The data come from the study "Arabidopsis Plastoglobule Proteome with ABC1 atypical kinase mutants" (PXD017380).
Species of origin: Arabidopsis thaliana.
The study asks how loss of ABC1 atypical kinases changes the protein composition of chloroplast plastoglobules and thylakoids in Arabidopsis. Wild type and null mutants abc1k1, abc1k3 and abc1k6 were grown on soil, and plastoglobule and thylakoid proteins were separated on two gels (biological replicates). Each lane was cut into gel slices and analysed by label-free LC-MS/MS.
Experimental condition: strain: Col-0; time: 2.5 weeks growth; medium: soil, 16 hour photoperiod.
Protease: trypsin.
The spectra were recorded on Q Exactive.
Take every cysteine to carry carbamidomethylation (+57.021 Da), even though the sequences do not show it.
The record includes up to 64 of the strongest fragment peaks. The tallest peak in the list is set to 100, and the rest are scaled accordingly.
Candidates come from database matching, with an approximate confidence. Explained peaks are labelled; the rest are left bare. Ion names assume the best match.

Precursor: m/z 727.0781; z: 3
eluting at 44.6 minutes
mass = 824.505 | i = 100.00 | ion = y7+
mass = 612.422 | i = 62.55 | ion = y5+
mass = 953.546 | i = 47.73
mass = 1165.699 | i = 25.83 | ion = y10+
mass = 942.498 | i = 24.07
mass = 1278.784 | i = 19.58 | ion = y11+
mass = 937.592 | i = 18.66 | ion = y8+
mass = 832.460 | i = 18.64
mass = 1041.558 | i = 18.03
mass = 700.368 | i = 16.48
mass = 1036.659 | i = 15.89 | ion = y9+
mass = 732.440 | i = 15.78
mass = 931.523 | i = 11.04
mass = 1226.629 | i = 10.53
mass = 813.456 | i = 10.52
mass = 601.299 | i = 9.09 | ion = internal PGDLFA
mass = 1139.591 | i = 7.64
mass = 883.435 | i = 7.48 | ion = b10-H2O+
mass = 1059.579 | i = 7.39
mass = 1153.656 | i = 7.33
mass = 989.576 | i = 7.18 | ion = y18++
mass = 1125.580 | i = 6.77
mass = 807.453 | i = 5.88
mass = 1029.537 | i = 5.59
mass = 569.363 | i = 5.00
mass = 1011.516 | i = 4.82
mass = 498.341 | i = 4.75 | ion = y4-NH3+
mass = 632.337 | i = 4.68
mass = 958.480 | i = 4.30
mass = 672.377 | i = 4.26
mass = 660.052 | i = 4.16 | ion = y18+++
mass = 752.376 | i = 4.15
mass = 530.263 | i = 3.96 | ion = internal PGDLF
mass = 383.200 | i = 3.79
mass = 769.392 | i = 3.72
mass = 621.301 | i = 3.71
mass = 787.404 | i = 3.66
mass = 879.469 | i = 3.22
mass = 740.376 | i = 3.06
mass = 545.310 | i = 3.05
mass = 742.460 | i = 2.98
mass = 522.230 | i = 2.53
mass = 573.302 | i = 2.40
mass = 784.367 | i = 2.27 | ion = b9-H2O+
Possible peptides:
1) GGSPGDLFAVIEVIPDPVLKR | 0.90
Formula: C100H163N25O29
Calculated monoisotopic mass: 2178.2049 Da
Error: +3.5 ppm
Intensity explained: 51%
Bonds covered: 7 of 20
Precursor neutral mass: 2178.212 Da
Order not shown by the fragments: G1-S3, P4-V10, P15-D16, P17-R21